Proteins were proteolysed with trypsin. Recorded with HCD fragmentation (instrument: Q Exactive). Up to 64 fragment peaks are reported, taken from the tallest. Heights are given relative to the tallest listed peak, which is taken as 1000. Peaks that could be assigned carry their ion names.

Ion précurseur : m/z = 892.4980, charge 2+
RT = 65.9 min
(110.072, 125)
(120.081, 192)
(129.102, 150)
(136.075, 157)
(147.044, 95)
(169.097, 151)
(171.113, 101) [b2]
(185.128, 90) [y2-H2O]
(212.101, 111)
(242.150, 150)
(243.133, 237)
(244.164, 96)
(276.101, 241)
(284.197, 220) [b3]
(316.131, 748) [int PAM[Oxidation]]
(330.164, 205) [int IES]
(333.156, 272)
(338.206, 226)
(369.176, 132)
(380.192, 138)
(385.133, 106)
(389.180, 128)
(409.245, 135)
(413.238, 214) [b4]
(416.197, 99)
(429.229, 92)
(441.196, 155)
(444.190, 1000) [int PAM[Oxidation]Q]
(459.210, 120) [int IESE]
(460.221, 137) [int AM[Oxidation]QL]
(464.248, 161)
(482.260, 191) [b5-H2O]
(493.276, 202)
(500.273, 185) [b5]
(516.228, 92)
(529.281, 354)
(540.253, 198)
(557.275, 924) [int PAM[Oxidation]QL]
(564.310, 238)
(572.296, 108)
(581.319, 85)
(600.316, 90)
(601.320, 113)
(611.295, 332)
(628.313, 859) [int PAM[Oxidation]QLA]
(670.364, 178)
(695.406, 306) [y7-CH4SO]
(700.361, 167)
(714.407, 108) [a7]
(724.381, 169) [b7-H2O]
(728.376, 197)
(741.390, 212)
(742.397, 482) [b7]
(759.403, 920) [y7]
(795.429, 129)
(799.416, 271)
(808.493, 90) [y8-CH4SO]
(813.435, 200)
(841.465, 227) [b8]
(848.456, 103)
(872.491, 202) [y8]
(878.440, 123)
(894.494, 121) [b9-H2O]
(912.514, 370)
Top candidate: GIIESELVAIPAM[Oxidation]QLAL (95%)
Modifications: oxidation on M13
Formula: C80H138N18O25S
Monoisotopic mass: 1782.9801 Da
Cleavages seen: 8 of 16
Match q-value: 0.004
Neutral mass: 1782.981 Da
Specificity: one end was not made by the enzyme
Order not fixed by the main ion series: G1-I2, E6-L7, P11-L17